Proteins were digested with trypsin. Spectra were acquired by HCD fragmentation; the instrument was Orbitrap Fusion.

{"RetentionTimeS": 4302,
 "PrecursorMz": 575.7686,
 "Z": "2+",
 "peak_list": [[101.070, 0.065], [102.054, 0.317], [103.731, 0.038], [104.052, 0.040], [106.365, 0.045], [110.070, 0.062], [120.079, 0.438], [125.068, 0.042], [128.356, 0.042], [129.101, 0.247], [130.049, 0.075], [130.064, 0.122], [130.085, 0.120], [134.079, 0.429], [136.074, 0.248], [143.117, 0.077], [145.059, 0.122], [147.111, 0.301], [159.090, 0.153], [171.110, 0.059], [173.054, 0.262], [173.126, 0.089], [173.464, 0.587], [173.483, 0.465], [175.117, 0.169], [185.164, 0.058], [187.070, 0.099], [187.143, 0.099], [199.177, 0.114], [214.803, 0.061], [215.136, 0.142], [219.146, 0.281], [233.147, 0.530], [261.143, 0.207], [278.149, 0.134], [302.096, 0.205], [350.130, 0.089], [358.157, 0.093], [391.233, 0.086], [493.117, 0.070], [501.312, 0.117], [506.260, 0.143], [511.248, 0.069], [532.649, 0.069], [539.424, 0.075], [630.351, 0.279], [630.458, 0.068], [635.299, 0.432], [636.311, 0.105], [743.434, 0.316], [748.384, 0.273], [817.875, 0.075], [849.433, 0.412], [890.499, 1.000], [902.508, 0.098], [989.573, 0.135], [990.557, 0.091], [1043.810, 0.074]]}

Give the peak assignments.
y1 +K 147.111, y2 +M 278.149, y3 +L 391.233, y4 +D 506.260, y5 +E 635.299, y6 +I 748.384, y7 +T 849.433, b2 +DG 173.054, b3 +E 302.096, y1-18 129.101, y1-17 130.085, a2 145.059, int IED 358.157, Imm-E 102.054, Imm-M 104.052

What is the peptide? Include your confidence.
DGETIEDLMK
Confidence: 99%

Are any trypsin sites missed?
No, none.

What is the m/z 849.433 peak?
Peak m/z 849.433 -> y7: the last 7 residues (TIEDLMK), charge 1+.

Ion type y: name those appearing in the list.
y1, y2, y3, y4, y5, y6 and y7.